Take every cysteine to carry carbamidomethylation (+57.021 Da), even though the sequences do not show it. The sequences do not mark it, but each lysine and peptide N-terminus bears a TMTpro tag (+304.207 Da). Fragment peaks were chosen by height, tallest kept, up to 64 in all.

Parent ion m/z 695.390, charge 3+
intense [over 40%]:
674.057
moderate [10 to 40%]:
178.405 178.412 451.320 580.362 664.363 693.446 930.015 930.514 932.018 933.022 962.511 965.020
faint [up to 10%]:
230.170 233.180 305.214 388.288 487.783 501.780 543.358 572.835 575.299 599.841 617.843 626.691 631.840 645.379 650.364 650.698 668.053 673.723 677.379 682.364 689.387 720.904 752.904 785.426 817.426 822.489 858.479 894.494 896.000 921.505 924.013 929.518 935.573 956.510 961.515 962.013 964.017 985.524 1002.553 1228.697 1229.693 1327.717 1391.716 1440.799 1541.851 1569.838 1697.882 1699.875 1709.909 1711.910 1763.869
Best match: VRPSEEM[Oxidation]LELEK
Chance of being right: 0.99
Monoisotopic mass: 2083.1480 Da
From protein: PALM2-AKAP2 fusion protein (PALM2AKAP2, Q9Y2D5)
Protein positions: 440-451
Organism: Homo sapiens
Assignments: 674.057 parent-CH4SO 3+; 451.320 y1; 580.362 y2; 693.446 y3; 501.780 b6 2+; 1327.717 b9-CH4SO; 822.489 y4; 689.387 parent-H2O 3+; 575.299 b7 2+; 305.214 cleaved tag; 1569.838 b11-CH4SO; 935.573 y5; 1391.716 b9; 817.426 b11 2+; 1440.799 b10-CH4SO; 752.904 b10 2+; 1002.553 b6; 631.840 b8 2+; 543.358 b2-NH3; 985.524 b6-NH3

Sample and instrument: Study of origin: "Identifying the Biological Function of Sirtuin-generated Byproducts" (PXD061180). Sample organism: Homo sapiens. Sample conditions: strain: HCT116; material: cell lysate; extract: soluble fraction after 48-58 °C heat gradient; multiplexed treatments: water control, O-acetyl-ADP-ribose, ADP-ribose, nicotinamide, NAD, AMP (1 mM each). The protease used was trypsin. The instrument was Orbitrap Fusion Lumos, and the fragmentation method was HCD.